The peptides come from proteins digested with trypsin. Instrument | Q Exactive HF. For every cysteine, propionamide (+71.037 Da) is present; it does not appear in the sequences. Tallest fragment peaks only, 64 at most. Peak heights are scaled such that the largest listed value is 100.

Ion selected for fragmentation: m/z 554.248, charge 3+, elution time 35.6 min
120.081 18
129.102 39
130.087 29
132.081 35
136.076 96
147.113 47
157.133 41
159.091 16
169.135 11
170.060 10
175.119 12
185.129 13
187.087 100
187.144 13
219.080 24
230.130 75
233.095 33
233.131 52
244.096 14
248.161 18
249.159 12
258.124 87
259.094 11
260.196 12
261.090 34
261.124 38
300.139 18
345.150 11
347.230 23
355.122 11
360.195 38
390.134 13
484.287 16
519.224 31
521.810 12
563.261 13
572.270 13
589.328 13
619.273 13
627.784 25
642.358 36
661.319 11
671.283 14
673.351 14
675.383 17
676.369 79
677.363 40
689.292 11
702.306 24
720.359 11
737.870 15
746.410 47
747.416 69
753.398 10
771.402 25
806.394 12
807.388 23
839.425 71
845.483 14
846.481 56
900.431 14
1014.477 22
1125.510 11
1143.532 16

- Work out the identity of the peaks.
  147.113 is y1 +K | 260.196 is y2 +L | 347.230 is y3 +S | 484.287 is y4 +H | 642.358 is y6 +GT | 771.402 is y7 +E | 900.431 is y8 +E | 1014.477 is y9 +N | 1143.532 is y10 +E | 572.270 is y10++ | 702.306 is y12++ +ME | 258.124 is b2 +AW | 129.102 is y1-H2O | 130.087 is y1-NH3 | 753.398 is y7-H2O | 1125.510 is y10-H2O | 563.261 is y10-H2O++ | 627.784 is y11-H2O++ | 230.130 is a2 | 390.134 is int MEE | 159.091 is Imm-W

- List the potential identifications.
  {"AWMEENEEGTHSLK": "firm, 99%"}

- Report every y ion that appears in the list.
  y1, y2, y3, y4, y6, y7, y8, y9, y10 and y12.